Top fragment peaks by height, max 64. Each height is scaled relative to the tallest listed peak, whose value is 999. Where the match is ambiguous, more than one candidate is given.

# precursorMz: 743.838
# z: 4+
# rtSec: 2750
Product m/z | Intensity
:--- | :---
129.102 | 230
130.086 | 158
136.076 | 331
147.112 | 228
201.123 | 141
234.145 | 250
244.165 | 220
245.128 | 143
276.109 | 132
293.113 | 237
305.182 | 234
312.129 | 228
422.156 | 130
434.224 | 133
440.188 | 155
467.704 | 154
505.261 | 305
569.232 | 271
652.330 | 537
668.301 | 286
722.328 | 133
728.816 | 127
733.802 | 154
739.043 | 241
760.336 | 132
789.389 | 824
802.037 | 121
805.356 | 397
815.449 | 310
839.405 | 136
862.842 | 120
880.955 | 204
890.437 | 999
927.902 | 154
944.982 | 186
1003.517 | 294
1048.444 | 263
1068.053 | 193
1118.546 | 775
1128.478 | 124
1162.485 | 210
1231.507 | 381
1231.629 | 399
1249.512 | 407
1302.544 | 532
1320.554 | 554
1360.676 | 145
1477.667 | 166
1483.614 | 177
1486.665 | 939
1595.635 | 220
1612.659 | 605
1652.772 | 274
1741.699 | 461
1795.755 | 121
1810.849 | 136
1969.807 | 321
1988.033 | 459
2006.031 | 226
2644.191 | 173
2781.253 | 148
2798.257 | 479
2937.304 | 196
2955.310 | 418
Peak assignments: y1 147.112; y2 234.145; y3 305.182; y4 434.224; y5 505.261; y6 652.330; y7 789.389; y8 890.437; y9 1003.517; y10 1118.546; y11 1231.629; y12 1360.676; y14 1652.772; y16 1810.849; y21+++ 802.037; y24 2798.257; b3 312.129; b4 440.188; b5 569.232; b6 668.301; b7 805.356; b8++ 467.704; b9 1048.444; b10 1162.485; b11 1249.512; b12 1320.554; b13 1483.614; b14 1612.659; b15 1741.699; b16++ 927.902; b17 1969.807; y1-H2O 129.102; y1-NH3 130.086; y23-NH3 2644.191; y24-NH3 2781.253; b11-H2O 1231.507; b12-H2O 1302.544; b13-NH3++ 733.802; b14-NH3 1595.635; b15-NH3++ 862.842; parent++ 1486.665; YE internal 293.113; YEE internal 422.156; Y immonium 136.076
Putative peptide: SSHQEVHENNSAYEEIDITHFAEASK (confidence 0.99)
Modifications: none
Share of listed intensity explained: 78%
Cleavages seen: 24 of 25
Neutral mass: 2971.323 Da
Order taken from the database: none

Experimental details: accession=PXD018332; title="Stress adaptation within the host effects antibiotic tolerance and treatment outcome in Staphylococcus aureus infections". The material is from Staphylococcus aureus. Enzyme: trypsin. The measurements were made on Q Exactive.